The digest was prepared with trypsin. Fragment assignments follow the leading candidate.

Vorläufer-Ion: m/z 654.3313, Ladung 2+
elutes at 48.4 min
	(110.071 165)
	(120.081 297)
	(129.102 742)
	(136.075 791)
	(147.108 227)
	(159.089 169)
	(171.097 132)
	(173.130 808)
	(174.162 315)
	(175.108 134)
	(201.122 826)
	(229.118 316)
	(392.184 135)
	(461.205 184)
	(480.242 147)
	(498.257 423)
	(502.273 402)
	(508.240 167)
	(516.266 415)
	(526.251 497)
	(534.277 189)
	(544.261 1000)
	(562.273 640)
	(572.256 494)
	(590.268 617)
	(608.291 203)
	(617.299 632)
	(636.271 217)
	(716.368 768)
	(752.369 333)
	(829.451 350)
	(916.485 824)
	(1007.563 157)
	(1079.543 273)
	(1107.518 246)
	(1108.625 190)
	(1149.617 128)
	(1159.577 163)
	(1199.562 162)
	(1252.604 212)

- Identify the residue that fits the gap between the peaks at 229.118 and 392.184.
  Taking the difference yields 163.066, in agreement with tyrosine (Y), residue mass 163.063.

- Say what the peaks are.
  502.273 (y5), 617.299 (y6 +D), 716.368 (y7 +V), 829.451 (y8 +L), 916.485 (y9 +S), 1079.543 (y10 +Y), 229.118 (b2 +DL), 392.184 (b3 +Y), 461.205 (b4-18), 201.122 (a2), 136.075 (imm(Y))

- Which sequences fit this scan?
  1. DLYSLVDAANAR (99%)

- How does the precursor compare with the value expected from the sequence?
  The theoretical value, m/z 654.3331, yields a relative error of -2.8 ppm.

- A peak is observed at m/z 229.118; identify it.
  The ion observed at m/z 229.118 is b2. It represents the first 2 residues (DL), charge 1+.

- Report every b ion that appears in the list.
  b2 and b3.